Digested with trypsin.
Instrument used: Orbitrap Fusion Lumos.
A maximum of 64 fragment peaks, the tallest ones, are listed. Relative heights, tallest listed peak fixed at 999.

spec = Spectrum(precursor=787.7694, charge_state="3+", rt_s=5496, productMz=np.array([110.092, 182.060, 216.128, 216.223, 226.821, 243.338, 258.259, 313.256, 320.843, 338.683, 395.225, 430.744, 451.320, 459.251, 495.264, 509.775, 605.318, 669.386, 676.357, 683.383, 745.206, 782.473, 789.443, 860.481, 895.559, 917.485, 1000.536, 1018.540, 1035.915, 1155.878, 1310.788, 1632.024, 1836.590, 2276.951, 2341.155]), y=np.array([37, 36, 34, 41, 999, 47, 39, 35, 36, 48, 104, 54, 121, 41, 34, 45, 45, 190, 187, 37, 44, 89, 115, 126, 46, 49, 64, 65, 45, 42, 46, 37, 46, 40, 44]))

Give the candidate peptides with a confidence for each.
(tmtpro)-DGQALAGTVDSFLLW(diox)K(tmtpro) - 0.90

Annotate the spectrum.
y2	669.386
b4	676.357
b6	860.481
y1	451.320
b5	789.443
y3	782.473
b8	1018.540
b8-18	1000.536
b7	917.485
y4	895.559
b3	605.318
b2-18	459.251

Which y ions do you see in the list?
y1, y2, y3 and y4.

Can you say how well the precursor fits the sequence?
The calculated value is m/z 787.7697, and the resulting error is -0.4 ppm.